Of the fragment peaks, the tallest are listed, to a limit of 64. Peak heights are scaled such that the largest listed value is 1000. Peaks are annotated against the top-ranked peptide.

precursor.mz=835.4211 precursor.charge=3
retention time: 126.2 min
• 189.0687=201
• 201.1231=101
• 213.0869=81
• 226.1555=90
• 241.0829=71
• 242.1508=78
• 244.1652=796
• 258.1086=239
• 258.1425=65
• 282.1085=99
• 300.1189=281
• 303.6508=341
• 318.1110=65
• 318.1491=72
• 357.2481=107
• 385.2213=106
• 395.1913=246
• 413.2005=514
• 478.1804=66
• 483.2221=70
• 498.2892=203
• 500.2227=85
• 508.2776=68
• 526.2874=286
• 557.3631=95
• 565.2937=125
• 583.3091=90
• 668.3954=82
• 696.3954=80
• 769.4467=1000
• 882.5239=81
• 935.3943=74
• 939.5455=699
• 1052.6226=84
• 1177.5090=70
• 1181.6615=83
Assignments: 244.1652: y2, 357.2481: y3, 557.3631: y5, 769.4467: y7, 385.2213: y7^2, 882.5239: y8, 939.5455: y9, 1052.6226: y10, 1181.6615: y11, 189.0687: b2, 318.1110: b3, 226.1555: y2-18, 500.2227: b5-18, 1177.5090: b11-18, 201.1231: int(SL), 213.0869: int(PD), 242.1508: int(LQ), 258.1086: int(QE), 258.1425: int(SLG), 282.1085: int(PDS-18), 300.1189: int(PDS), 318.1491: int(LGM[+15.9949]), 413.2005: int(LPDS), 478.1804: int(GM[+15.9949]IC[+57.0215]), 526.2874: int(PDSII)
First choice: GMESLGM[+15.9949]IC[+57.0215]SLQELGLPDSIIPK
How sure: 90%
Elemental formula: C107H182N26O36S3
Error: +1.7 ppm
Explained intensity: 79%
Neutral mass: 2503.241 Da

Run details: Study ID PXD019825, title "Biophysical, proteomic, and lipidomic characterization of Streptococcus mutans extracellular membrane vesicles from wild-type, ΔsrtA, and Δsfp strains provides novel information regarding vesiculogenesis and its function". Sample origin: Streptococcus mutans serotype C. Digest: trypsin. Recorded on Q Exactive HF.